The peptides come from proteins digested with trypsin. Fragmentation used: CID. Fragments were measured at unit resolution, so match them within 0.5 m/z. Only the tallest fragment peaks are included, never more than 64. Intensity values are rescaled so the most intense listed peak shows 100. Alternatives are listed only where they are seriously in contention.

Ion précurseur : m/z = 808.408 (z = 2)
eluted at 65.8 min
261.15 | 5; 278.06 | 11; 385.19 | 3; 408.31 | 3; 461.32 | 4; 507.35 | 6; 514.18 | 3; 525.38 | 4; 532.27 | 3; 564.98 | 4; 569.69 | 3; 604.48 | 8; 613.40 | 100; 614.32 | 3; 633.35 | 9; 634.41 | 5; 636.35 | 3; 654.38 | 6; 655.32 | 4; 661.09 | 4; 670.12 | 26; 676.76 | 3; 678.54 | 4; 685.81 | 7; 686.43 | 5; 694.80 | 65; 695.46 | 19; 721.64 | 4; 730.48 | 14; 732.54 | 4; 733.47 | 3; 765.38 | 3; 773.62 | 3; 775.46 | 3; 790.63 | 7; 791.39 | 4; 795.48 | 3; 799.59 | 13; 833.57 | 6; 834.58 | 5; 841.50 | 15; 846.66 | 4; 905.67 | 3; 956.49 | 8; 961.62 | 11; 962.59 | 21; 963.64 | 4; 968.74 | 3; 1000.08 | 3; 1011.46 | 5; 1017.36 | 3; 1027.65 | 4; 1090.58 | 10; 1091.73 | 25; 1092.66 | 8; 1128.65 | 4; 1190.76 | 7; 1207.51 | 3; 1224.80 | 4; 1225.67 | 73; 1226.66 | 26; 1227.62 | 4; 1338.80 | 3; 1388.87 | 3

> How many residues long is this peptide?
The peptide is 13 residues long.

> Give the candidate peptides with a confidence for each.
YNIPTADYK[Label:13C(6)15N(2)]EVER[Label:13C(6)15N(4)]
How sure: high, 99%
Not ruled out: none

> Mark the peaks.
y10++ (613.40), y10+ (1225.67), y10+ isotope (1226.66), y11++ (670.12), y6+ (841.50), parent-H2O++ (799.59), b2+ (278.06), y10-H2O++ (604.48), y7+ (956.49), b2-NH3+ (261.15), y4-NH3+ (525.38), y9++ (564.98), y8+ (1027.65), y5+ (678.54), y9+ (1128.65), y11+ (1338.80), b7+ (775.46)

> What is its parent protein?
Phosphoribosylamine--glycine ligase (purD, P65895), residues 114 to 126.